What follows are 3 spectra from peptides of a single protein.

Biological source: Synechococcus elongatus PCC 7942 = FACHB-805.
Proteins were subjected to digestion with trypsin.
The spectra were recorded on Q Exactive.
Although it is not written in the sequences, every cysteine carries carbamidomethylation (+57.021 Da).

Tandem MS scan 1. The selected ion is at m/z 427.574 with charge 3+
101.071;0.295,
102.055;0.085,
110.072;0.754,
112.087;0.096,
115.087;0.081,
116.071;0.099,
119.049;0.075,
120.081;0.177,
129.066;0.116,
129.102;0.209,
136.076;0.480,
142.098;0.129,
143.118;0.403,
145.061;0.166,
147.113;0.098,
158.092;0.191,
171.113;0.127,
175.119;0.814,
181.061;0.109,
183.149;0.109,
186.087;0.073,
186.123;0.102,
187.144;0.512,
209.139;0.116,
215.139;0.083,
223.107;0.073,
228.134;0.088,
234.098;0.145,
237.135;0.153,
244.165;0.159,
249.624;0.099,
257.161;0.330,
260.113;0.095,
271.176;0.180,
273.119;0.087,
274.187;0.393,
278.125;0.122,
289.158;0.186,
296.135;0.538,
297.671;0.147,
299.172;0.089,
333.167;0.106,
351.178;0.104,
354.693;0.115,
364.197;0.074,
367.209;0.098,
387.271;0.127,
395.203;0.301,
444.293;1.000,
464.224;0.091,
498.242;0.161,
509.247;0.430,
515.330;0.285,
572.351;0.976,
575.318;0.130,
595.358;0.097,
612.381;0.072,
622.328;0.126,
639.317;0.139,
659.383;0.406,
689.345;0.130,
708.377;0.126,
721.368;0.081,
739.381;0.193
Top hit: GTHVNISGAGIVR [99%]
Explained peaks:
101.071	int GA-CO
110.072	Imm-H
112.087	Imm-R-NH3
129.066	int GA
143.118	int GI-CO
145.061	int SG
158.092	y1-NH3
171.113	int GI
175.119	y1
186.087	int GAG
209.139	int HV-CO
228.134	int NI
237.135	int HV
257.161	y2-NH3
273.119	int SGAG
274.187	y2
278.125	b3-H2O
296.135	b3
299.172	int GAGI
351.178	int HVN
367.209	a4
387.271	y3
395.203	b4
444.293	y4
509.247	b5
515.330	y5
572.351	y6
622.328	b6
659.383	y7

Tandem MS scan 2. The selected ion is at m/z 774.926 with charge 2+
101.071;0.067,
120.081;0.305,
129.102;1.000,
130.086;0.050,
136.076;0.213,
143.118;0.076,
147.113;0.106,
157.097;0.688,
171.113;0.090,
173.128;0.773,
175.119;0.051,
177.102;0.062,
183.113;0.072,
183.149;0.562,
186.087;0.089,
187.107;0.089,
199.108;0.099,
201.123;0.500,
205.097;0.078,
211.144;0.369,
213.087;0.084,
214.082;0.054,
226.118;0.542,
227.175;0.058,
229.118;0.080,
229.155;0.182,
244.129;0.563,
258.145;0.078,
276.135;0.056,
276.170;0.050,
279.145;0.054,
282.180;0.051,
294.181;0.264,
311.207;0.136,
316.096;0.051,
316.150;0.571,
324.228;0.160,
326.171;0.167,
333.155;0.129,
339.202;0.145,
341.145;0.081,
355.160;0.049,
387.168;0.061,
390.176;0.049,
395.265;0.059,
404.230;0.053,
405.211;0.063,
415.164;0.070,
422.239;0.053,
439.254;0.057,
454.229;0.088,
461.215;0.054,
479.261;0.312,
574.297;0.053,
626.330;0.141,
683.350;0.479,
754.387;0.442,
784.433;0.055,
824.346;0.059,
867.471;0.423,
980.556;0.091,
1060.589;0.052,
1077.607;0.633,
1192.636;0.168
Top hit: GVSLDPILAGFGQFK [99%]
Explained peaks:
101.071	Imm-Q
120.081	Imm-F
129.102	a2
130.086	y1-NH3
147.113	y1
157.097	b2
173.128	int SL-CO
177.102	int GF-CO
183.113	int SL-H2O
183.149	int PI-CO
186.087	int GQ
187.107	int VS
201.123	int SL
205.097	int GF
211.144	int PI
213.087	int DP
226.118	b3-H2O
227.175	int IL
229.118	int LD
244.129	b3
276.135	int QF
276.170	y2-H2O
294.181	y2
316.150	int SLD
324.228	int PIL
326.171	int LDP
333.155	int FGQ
339.202	b4-H2O
390.176	int GFGQ
395.265	int PILA
404.230	y3-H2O
405.211	y3-NH3
422.239	y3
439.254	int LDPI
454.229	b5-H2O
479.261	y4
626.330	y5
683.350	y6
754.387	y7
867.471	y8
980.556	y9
1060.589	y10-NH3
1077.607	y10
1192.636	y11

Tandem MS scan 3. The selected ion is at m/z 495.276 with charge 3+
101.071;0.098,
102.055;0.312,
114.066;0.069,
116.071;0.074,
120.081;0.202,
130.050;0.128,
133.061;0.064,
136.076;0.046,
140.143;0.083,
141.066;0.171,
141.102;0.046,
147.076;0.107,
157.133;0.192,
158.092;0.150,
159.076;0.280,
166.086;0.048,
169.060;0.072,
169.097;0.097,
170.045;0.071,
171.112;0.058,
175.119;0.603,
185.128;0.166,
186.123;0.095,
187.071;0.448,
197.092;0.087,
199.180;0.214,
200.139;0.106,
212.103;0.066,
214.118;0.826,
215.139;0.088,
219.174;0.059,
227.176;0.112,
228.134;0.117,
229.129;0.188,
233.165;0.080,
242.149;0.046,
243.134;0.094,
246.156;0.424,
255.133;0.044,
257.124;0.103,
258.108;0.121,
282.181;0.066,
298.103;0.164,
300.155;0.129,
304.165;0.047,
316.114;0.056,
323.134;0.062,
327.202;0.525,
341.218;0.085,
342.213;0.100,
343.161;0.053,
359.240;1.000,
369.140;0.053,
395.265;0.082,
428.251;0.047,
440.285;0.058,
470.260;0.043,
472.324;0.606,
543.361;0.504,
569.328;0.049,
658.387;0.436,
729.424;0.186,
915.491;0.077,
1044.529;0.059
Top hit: VNLIEGEADALLAR [99%]
Explained peaks:
102.055	Imm-E
157.133	int AL-CO
158.092	y1-NH3
159.076	int EG-CO
169.060	int EG-H2O
175.119	y1
185.128	int AL
186.123	a2
187.071	int EG
197.092	b2-NH3
199.180	int LI-CO
200.139	int NL-CO
214.118	b2
215.139	int IE-CO
227.176	int LI
228.134	int NL
229.129	y2-NH3
243.134	int IE
246.156	y2
258.108	int GEA
298.103	int EGE-H2O
300.155	int IEG
316.114	int EGE
327.202	b3
341.218	int NLI
342.213	y3-NH3
359.240	y3
440.285	b4
470.260	int NLIE
472.324	y4
543.361	y5
569.328	b5
658.387	y6
729.424	y7
915.491	y9
1044.529	y10

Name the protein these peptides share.
Iron deficiency-induced protein A (idiA, Q31L64).

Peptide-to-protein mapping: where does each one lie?
VNLIEGEADALLAR (67-80), GTHVNISGAGIVR (269-281), GVSLDPILAGFGQFK (317-331).

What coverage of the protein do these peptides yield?
That is 42 of 357 residues, so 12%.